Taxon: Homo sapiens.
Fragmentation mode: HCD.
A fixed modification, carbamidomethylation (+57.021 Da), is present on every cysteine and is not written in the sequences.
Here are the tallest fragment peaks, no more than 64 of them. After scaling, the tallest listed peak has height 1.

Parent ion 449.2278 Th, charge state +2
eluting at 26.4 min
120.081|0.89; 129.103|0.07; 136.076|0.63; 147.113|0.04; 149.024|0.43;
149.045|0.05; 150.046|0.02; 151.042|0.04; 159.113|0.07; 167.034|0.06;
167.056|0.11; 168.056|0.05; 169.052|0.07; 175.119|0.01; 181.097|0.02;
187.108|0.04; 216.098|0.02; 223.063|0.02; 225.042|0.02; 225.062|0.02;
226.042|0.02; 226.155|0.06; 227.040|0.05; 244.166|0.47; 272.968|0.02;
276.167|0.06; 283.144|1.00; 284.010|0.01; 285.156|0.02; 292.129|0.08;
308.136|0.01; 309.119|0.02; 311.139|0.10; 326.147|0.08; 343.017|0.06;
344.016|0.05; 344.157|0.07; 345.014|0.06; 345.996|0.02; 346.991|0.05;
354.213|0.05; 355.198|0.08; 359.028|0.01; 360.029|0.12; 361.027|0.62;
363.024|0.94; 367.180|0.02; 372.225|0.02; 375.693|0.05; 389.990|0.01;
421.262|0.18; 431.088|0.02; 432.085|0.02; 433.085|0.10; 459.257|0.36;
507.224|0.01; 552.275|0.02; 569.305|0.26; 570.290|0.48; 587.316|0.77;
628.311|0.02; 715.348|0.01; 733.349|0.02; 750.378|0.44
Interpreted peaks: {"imm(F)": 120.081, "y1-H2O": 129.103, "imm(Y)": 136.076, "y1": 147.113, "QS internal": 216.098, "y2-H2O": 226.155, "y2": 244.166, "a2": 283.144, "y5-H2O^2+": 285.156, "YQ internal": 292.129, "b2": 311.139, "QSQ-H2O internal": 326.147, "QSQ internal": 344.157, "y3-H2O": 354.213, "y3-NH3": 355.198, "y6-NH3^2+": 367.180, "y3": 372.225, "y6^2+": 375.693, "y4": 459.257, "YQSQ internal": 507.224, "y5-H2O": 569.305, "y5-NH3": 570.290, "y5": 587.316, "y6-NH3": 733.349, "y6": 750.378}
Match: FYQSQPK
How sure: 0.99
Other contenders: nothing close
Calculated monoisotopic mass: 896.4392 Da
Explained intensity: 63%
Bonds covered: 6 of 6
Protein: STING ER exit protein (STEEP1, Q9H5V9)
Protein's organism: Homo sapiens
Residues the ladder does not order: none